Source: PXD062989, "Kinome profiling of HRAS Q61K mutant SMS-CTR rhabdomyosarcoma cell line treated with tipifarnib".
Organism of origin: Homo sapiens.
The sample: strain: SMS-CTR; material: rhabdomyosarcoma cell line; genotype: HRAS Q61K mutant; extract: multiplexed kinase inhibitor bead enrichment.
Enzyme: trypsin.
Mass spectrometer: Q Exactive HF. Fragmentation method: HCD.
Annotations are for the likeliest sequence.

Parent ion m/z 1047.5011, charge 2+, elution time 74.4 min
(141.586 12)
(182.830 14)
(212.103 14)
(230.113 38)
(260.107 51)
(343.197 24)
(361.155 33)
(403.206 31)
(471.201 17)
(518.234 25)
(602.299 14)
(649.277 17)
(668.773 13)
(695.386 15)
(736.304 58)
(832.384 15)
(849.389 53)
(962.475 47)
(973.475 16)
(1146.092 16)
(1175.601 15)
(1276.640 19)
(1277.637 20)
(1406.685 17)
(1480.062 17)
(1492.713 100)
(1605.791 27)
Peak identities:
| m/z | ion |
|---|---|
| 403.206 | y3 |
| 518.234 | y4 |
| 649.277 | y5 |
| 736.304 | y6 |
| 849.389 | y7 |
| 962.475 | y8 |
| 1175.601 | y10 |
| 1276.640 | y11 |
| 1492.713 | y13 |
| 1605.791 | y14 |
| 260.107 | b2 |
| 361.155 | b3 |
| 602.299 | b5 |
| 973.475 | y17-NH3^2 |
| 471.201 | b4-H2O |
| 212.103 | internal-QT-H2O |
| 230.113 | internal-QT |
| 343.197 | internal-TQI |
| 1277.637 | y11 isotope |
Proposed peptide: MQTQISETNVILSMDNNR
ID confidence: very high, 99%
Runners-up: none close
Elemental formula: C84H144N26O32S2; Theoretical neutral mass: 2092.9881 Da; Mass error: -0.2 ppm; Cleavages seen: 12 of 17; Protein: Keratin, type II cytoskeletal 1 (KRT1, P04264); Residues: 326-343; Cleavage: one end was not made by the enzyme; Order taken from the database: M1-Q2, S6-E7, N9-V10, N16-R18